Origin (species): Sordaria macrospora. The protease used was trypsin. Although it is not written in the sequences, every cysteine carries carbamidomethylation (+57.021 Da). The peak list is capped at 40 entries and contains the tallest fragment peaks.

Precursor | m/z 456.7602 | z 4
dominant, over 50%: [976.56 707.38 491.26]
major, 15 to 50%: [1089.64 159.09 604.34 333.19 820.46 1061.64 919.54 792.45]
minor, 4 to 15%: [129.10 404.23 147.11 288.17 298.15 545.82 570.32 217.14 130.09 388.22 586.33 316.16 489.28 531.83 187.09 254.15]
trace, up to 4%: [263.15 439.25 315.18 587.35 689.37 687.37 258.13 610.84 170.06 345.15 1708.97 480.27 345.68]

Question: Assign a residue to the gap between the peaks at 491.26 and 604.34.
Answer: The two peaks differ by 113.08; this matches leucine or isoleucine (L/I), residue mass 113.08.

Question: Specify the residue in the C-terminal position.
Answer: That is lysine (K).

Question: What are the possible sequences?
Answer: KGVGVEHIVGLMLSAWK
Estimated probability: 0.99

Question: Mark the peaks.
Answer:
| m/z | ion |
|---|---|
| 147.11 | y1 +K |
| 333.19 | y2 +W |
| 404.23 | y3 +A |
| 491.26 | y4 +S |
| 604.34 | y5 +L |
| 570.32 | b6 |
| 707.38 | b7 +H |
| 820.46 | b8 +I |
| 919.54 | b9 +V |
| 976.56 | b10 +G |
| 1089.64 | b11 +L |
| 610.84 | b12^2 +M |
| 129.10 | y1-H2O |
| 130.09 | y1-NH3 |
| 315.18 | y2-H2O |
| 316.16 | y2-NH3 |
| 586.33 | y5-H2O |
| 689.37 | b7-H2O |
| 345.68 | b7-NH3^2 |
| 480.27 | b10-NH3^2 |
| 1061.64 | a11 |
| 258.13 | AW internal |
| 345.15 | SAW internal |
| 159.09 | W immonium |

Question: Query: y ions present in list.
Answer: y1, y2, y3, y4 and y5.